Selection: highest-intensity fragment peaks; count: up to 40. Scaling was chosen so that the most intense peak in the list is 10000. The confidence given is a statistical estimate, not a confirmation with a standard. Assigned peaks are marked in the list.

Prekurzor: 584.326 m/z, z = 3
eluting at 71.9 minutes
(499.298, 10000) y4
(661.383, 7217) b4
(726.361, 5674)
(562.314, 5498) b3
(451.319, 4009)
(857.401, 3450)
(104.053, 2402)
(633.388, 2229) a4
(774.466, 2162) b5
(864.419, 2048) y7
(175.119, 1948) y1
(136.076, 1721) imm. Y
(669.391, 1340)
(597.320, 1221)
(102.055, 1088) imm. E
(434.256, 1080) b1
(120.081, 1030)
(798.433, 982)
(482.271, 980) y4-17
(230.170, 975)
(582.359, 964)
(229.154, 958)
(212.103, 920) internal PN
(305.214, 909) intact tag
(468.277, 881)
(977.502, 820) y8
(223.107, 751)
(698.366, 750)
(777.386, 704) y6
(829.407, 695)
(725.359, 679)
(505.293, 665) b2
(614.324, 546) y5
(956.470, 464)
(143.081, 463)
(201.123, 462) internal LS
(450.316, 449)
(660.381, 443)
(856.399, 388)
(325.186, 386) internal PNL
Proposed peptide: (+304.21)-EAGVILSYDPNLR
Confidence: secure
Mods: a TMTpro tag on the N-terminus; Cleavages seen: 10 of 12; Measured neutral mass: 1749.956 Da; Order not fixed by the main ion series: P10-L12
Another precursor seems to contribute: (+304.21)-YEEMVESMK(+304.21) [z=3] - y1 451.319, y2 582.359, b2 597.320, y3 669.391, b3 726.361, y4 798.433, b4 857.401, b5 956.470

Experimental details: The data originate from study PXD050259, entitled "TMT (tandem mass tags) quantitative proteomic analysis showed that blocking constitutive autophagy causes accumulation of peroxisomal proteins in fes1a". Organism: Arabidopsis thaliana. The study asks how autophagy contributes to acquired thermotolerance in Arabidopsis lacking the HSP70 co-chaperone FES1a. atg7 and atg7 fes1a seedlings were heat-acclimated, exposed to lethal heat stress and allowed to recover for 24 h, with unstressed seedlings as controls, in three biological replicates. Proteomes were compared by TMT quantitative proteomics. The sample: material: seedlings; medium: MS solid medium. For digestion, trypsin was used. MS/MS on Q Exactive HF, fragmentation by HCD.